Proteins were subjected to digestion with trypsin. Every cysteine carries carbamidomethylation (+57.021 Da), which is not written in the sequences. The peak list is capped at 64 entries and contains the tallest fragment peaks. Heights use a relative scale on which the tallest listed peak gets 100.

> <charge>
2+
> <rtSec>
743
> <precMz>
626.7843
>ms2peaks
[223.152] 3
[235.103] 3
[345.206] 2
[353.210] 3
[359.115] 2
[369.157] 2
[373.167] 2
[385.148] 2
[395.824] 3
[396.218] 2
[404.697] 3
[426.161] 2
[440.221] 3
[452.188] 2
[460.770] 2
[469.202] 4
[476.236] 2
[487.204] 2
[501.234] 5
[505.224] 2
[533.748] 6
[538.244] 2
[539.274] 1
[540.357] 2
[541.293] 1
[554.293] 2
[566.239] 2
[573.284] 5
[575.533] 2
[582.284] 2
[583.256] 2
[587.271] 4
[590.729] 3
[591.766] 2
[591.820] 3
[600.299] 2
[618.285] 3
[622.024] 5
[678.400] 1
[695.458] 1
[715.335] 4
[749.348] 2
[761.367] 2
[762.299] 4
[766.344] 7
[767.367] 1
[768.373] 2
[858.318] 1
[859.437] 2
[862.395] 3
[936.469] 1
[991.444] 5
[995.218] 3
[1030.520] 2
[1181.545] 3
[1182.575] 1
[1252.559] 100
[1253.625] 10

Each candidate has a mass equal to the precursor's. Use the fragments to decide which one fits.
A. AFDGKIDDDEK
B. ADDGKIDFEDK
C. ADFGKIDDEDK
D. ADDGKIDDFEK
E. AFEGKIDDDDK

B, ADDGKIDFEDK.

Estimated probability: 99%
Peaks accounted for: b5-H2O 2+ = 235.103; b4 = 359.115; y3-H2O = 373.167; b5-H2O = 469.202; y8 2+ = 476.236; y9 2+ = 533.748; y4 = 538.244; b6-H2O = 582.284; b6 = 600.299; parent-NH3 2+ = 618.285; b7 = 715.335; y6-NH3 = 749.348; b8 = 862.395; b9 = 991.444; y10 = 1181.545